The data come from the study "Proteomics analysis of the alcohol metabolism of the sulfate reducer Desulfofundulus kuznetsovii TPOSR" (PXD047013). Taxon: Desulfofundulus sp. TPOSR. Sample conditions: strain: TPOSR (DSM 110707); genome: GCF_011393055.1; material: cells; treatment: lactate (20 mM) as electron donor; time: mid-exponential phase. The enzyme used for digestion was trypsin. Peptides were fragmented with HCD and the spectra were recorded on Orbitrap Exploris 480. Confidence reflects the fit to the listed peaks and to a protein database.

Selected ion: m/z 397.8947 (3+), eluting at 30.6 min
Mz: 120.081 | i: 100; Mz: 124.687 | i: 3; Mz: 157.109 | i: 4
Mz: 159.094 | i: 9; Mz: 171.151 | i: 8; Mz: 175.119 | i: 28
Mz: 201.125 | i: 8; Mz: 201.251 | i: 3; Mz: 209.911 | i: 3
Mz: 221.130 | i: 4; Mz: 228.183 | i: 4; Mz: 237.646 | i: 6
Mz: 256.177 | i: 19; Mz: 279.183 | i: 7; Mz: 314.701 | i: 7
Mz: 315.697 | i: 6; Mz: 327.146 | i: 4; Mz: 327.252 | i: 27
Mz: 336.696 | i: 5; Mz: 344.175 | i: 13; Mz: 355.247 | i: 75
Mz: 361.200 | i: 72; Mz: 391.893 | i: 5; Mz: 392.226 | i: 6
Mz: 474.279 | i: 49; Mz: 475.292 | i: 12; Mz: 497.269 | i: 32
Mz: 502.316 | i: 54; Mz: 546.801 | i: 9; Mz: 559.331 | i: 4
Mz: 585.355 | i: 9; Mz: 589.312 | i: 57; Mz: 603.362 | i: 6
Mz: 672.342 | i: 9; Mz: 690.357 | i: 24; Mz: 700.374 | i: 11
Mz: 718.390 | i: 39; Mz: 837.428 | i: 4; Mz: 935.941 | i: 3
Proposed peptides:
1) RVVFTDIWR - 99%
Formula: C56H86N16O13
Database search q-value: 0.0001
Order not fixed by the main ion series: R1-V2
Peak annotations: imm. F at 120.081; b3 at 355.247; y2 at 361.200; y4 at 589.312; b4 at 502.316; y3 at 474.279; b6 at 718.390; y1 at 175.119; a3 at 327.252; y5 at 690.357; b2 at 256.177; y2-NH3 at 344.175; b6-H2O at 700.374; b5-H2O at 585.355; y5-H2O at 672.342; imm. W at 159.094; precursor-H2O+++ M+1 at 392.226; y3++ at 237.646; b5 at 603.362; precursor-H2O+++ at 391.893; y1-H2O at 157.109; a2 at 228.183; y6 at 837.428